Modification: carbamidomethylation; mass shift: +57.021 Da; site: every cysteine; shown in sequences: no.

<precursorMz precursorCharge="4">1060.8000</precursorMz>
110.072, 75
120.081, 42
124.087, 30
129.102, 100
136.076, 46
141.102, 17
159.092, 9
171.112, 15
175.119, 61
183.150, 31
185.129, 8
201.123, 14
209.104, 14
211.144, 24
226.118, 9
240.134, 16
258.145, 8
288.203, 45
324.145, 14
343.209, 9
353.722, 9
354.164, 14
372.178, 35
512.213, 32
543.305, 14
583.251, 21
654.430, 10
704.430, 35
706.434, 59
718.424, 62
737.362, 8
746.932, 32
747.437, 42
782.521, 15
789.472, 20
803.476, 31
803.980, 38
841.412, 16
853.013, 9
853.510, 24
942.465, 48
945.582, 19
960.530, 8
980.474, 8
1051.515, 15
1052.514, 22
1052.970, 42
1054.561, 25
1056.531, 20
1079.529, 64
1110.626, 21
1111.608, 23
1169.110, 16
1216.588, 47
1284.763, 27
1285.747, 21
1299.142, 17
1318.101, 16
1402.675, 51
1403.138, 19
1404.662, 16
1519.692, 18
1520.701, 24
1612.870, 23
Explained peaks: 110.072: immonium H; 120.081: immonium F; 136.076: immonium Y; 159.092: immonium W; 175.119: y1; 288.203: y2; 654.430: b6; 782.521: b7; 841.412: y6; 853.013: b15^2+; 853.510: b15^2+ isotope; 942.465: y7; 945.582: b8; 1079.529: y8; 1216.588: y9; 1284.763: b11; 1402.675: y10
Interpretation: RGILTLKYPIEHGIITNWDDMEKIWHHTFYNELR with an M+1 precursor
Conf.: weak, 45%
Alternative assignments: RGILTLKYPIEHGIITN(deam)WDDMEKIWHHTFYNELR (weak, 45%)
Deamidation and a 13C precursor both add about 1 Da.
Neutral mass: 4239.171 Da (M+1 peak)

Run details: Organism: Homo sapiens. The sample: material: peripheral blood mononuclear cells; treatment: inflammatory stimulation plus dexamethasone; extract: nuclear proteins; method: Q Exactive LC-MS/MS. Cleavage enzyme: trypsin. Note that fragmentation was by HCD.